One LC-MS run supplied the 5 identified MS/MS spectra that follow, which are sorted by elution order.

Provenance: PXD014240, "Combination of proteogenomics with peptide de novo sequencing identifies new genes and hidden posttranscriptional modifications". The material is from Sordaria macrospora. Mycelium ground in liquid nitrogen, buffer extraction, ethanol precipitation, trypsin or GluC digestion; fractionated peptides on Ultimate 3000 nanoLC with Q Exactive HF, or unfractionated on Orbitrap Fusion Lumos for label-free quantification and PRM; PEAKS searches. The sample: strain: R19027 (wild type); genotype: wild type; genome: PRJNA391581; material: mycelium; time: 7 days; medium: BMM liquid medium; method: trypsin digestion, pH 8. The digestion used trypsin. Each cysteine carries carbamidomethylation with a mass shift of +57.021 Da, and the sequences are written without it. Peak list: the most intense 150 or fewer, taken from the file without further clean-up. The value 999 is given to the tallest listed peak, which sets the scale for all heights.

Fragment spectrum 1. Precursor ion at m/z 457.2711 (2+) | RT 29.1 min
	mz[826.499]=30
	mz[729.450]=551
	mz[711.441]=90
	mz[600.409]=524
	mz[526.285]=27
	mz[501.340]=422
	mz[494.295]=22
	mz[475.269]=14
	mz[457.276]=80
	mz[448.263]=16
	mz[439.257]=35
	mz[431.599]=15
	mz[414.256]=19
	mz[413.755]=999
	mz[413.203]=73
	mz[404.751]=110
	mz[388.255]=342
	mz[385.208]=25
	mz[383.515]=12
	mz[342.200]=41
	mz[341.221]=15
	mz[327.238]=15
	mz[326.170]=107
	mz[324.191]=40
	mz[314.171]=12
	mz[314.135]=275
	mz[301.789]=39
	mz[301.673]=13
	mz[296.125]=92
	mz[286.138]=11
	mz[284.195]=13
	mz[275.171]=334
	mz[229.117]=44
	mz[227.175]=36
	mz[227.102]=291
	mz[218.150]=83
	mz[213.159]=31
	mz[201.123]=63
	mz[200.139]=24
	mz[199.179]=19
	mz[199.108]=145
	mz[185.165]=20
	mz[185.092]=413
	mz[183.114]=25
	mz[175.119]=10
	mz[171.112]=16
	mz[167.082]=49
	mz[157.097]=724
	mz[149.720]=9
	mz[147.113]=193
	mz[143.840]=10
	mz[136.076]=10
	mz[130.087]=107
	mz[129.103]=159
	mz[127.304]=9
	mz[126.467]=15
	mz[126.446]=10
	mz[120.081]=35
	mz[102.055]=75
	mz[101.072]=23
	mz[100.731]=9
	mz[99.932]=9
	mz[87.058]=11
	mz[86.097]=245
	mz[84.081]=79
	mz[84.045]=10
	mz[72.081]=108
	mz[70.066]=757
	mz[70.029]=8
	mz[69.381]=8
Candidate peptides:
- SPEVILGAK (near certain)
Calculated mass: 912.5280 Da | Mass error: -0.4 ppm | Protein's organism: Sordaria macrospora | Measured neutral mass: 912.528 Da
Identified fragments: 147.113 -> y1, 218.150 -> y2, 275.171 -> y3, 388.255 -> y4, 501.340 -> y5, 600.409 -> y6, 729.450 -> y7, 826.499 -> y8, 413.755 -> y8(2+), 185.092 -> b2, 314.135 -> b3, 413.203 -> b4, 526.285 -> b5, 129.103 -> y1-18, 130.087 -> y1-17, 200.139 -> y2-18, 201.123 -> y2-17, 711.441 -> y7-18, 404.751 -> y8-18(2+), 167.082 -> b2-18, 296.125 -> b3-18, 157.097 -> a2, 286.138 -> a3, 385.208 -> a4, 448.263 -> precursor-18(2+), 171.112 -> int LG, 185.165 -> int VI-28, 199.108 -> int PE-28, 199.179 -> int IL-28, 213.159 -> int VI, 227.102 -> int PE, 227.175 -> int IL, 229.117 -> int EV, 284.195 -> int ILG, 324.191 -> int EVI-18, 326.170 -> int PEV, 342.200 -> int EVI, 439.257 -> int PEVI, 70.066 -> imm P, 72.081 -> imm V, 84.045 -> imm E-18, 84.081 -> imm K-17, 86.097 -> imm L/I, 102.055 -> imm E, 414.256 -> y8(2+)+i

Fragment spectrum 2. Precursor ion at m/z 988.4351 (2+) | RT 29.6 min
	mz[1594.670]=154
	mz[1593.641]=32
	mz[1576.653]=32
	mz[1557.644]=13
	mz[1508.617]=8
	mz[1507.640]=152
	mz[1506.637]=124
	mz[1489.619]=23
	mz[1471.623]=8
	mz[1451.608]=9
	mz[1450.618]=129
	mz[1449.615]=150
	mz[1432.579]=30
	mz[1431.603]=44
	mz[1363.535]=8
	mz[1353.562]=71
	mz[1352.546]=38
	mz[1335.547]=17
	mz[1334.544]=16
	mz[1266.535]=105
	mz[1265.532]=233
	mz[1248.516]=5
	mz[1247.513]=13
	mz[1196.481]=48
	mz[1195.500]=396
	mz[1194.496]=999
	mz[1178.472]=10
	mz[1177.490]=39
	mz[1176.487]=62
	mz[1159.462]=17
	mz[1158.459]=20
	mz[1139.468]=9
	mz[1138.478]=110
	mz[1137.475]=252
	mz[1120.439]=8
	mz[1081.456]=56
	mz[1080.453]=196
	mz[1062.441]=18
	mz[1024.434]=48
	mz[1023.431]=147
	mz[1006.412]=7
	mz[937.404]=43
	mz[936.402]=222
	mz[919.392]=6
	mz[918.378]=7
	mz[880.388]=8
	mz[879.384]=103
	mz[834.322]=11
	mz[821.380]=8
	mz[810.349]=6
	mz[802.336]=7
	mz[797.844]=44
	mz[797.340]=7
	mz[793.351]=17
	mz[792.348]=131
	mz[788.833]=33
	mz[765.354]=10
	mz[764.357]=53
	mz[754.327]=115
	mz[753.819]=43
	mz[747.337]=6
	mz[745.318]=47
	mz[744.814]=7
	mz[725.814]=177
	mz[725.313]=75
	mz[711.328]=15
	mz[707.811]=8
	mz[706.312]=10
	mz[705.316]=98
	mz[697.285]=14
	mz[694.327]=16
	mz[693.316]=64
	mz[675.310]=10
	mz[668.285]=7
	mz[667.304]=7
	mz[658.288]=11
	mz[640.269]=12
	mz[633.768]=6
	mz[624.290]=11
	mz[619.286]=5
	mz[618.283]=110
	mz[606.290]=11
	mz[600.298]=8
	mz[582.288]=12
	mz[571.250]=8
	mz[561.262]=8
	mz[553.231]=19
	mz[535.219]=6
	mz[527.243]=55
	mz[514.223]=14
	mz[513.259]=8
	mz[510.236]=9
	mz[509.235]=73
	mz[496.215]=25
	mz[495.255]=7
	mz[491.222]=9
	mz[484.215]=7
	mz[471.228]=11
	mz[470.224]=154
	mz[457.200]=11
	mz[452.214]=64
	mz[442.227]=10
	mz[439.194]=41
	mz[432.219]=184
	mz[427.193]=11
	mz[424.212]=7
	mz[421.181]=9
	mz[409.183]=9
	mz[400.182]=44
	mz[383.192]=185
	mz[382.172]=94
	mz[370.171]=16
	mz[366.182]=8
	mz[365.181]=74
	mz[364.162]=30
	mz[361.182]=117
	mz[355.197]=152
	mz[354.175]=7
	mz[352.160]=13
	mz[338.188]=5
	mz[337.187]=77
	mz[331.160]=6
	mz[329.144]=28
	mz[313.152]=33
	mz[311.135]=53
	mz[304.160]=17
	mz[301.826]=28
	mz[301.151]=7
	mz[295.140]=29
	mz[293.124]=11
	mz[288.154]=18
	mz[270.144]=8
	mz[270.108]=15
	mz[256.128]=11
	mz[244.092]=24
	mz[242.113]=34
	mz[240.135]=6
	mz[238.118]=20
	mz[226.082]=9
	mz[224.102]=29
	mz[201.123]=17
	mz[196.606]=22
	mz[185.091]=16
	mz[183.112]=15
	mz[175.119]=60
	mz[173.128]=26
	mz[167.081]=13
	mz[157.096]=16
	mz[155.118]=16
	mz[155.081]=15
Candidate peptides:
- (-17.03)-QASISGPSAGGGSGSSSGEAGER (near certain)
Calculated mass: 1974.8515 Da | Mass error: +2.1 ppm | Protein's organism: Sordaria macrospora | Measured neutral mass: 1974.856 Da
Identified fragments: 175.119 -> y1, 304.160 -> y2, 361.182 -> y3, 432.219 -> y4, 561.262 -> y5, 618.283 -> y6, 705.316 -> y7, 792.348 -> y8, 879.384 -> y9, 936.402 -> y10, 1023.431 -> y11, 1080.453 -> y12, 1137.475 -> y13, 1194.496 -> y14, 1265.532 -> y15, 1449.615 -> y17, 725.313 -> y17(2+), 1506.637 -> y18, 753.819 -> y18(2+), 797.340 -> y19(2+), 270.108 -> b3, 383.192 -> b4, 470.224 -> b5, 527.243 -> b6, 711.328 -> b8, 1006.412 -> y11-17, 1062.441 -> y12-18, 1120.439 -> y13-17, 1176.487 -> y14-18, 1247.513 -> y15-18, 1334.544 -> y16-18, 1335.547 -> y16-17, 1431.603 -> y17-18, 1432.579 -> y17-17, 1489.619 -> y18-17, 744.814 -> y18-18(2+), 1576.653 -> y19-17, 788.833 -> y19-17(2+), 365.181 -> b4-18, 452.214 -> b5-18, 509.235 -> b6-18, 606.290 -> b7-18, 693.316 -> b8-18, 764.357 -> b9-18, 821.380 -> b10-18, 155.081 -> a2, 242.113 -> a3, 355.197 -> a4, 442.227 -> a5, 157.096 -> int PS-28, 167.081 -> int PS-18, 173.128 -> int SI-28, 183.112 -> int SI-18, 185.091 -> int PS, 201.123 -> int SI, 238.118 -> int PSA-18, 256.128 -> int PSA, 270.144 -> int SIS-18, 288.154 -> int SIS, 313.152 -> int GPSA, 329.144 -> int SGPS, 370.171 -> int PSAGG, 427.193 -> int PSAGGG, 366.182 -> b4-18+i, 471.228 -> b5+i, 510.236 -> b6-18+i, 619.286 -> y6+i, 765.354 -> b9-18+i, 793.351 -> y8+i, 880.388 -> y9+i, 937.404 -> y10+i, 1024.434 -> y11+i, 1081.456 -> y12+i, 1138.478 -> y13+i, 1177.490 -> y14-18+i, 1195.500 -> y14+i, 1248.516 -> y15-18+i, 1266.535 -> y15+i, 1450.618 -> y17+i, 1507.640 -> y18+i

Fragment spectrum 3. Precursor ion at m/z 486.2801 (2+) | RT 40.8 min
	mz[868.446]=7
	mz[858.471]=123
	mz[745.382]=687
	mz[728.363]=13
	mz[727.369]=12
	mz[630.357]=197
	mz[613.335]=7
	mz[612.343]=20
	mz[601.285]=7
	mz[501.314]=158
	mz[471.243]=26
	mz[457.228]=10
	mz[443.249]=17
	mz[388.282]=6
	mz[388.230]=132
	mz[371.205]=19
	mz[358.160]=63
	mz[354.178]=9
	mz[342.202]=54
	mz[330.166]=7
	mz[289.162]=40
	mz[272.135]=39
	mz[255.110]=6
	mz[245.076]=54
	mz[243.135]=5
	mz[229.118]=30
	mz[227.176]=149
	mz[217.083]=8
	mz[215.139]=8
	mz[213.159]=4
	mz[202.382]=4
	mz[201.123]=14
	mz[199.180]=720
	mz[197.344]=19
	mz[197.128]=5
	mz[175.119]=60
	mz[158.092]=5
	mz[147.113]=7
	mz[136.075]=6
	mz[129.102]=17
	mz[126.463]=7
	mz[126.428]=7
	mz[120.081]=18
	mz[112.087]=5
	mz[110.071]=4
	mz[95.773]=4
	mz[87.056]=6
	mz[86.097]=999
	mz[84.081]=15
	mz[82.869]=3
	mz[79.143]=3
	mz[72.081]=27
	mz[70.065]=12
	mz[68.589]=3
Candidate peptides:
- LLDEIVNR (near certain)
Calculated mass: 970.5447 Da | Mass error: +0.9 ppm | Protein's organism: Sordaria macrospora | Measured neutral mass: 970.546 Da
Identified fragments: 175.119 -> y1, 289.162 -> y2, 388.230 -> y3, 501.314 -> y4, 630.357 -> y5, 745.382 -> y6, 858.471 -> y7, 227.176 -> b2, 342.202 -> b3, 471.243 -> b4, 158.092 -> y1-17, 272.135 -> y2-17, 371.205 -> y3-17, 612.343 -> y5-18, 613.335 -> y5-17, 727.369 -> y6-18, 728.363 -> y6-17, 199.180 -> a2, 443.249 -> a4, 201.123 -> int LD-28, 213.159 -> int IV, 215.139 -> int EI-28, 217.083 -> int DE-28, 229.118 -> int LD, 243.135 -> int EI, 245.076 -> int DE, 358.160 -> int LDE, 457.228 -> int DEIV, 72.081 -> imm V, 86.097 -> imm L/I, 87.056 -> imm N, 112.087 -> imm R-17

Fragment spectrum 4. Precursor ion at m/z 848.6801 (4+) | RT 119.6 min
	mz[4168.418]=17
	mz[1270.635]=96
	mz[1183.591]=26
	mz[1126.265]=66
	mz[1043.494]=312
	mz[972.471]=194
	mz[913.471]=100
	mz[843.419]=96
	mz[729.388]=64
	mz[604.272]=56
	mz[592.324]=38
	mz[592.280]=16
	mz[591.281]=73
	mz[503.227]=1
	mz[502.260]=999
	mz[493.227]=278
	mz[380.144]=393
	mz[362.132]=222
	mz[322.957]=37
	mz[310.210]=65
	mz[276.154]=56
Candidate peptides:
- DTYLVPVLPGTGQYPEFMLNLAENNIPETR (very likely)
Calculated mass: 3390.6806 Da | Mass error: +3.2 ppm | Protein's organism: Sordaria macrospora | Measured neutral mass: 3390.691 Da
Identified fragments: 502.260 -> y4, 729.388 -> y6, 972.471 -> y8, 1270.635 -> y11, 380.144 -> b3, 493.227 -> b4, 362.132 -> b3-18, 310.210 -> int LVP, 604.272 -> int PGTGQY

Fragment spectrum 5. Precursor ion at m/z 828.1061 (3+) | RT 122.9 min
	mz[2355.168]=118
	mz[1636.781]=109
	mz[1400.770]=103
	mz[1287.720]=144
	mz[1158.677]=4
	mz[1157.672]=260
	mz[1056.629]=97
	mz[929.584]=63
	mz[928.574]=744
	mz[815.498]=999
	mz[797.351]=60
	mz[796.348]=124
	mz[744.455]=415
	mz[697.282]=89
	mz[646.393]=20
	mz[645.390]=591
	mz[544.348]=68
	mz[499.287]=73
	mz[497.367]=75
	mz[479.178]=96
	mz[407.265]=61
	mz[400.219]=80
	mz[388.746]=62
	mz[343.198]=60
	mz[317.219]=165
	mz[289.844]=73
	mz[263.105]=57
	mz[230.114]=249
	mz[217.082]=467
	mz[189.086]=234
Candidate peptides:
- SEFDFAVSTVLETQLAVTQVAVK (near certain)
Calculated mass: 2481.3003 Da | Mass error: -1.5 ppm | Protein's organism: Sordaria macrospora | Measured neutral mass: 2481.296 Da
Identified fragments: 317.219 -> y3, 544.348 -> y5, 645.390 -> y6, 744.455 -> y7, 815.498 -> y8, 928.574 -> y9, 1056.629 -> y10, 1157.672 -> y11, 217.082 -> b2, 479.178 -> b4, 697.282 -> b6, 796.348 -> b7, 189.086 -> a2, 230.114 -> int TQ, 343.198 -> int TQL, 400.219 -> int AVTQ, 646.393 -> y6+i, 797.351 -> b7+i, 929.584 -> y9+i, 1158.677 -> y11+i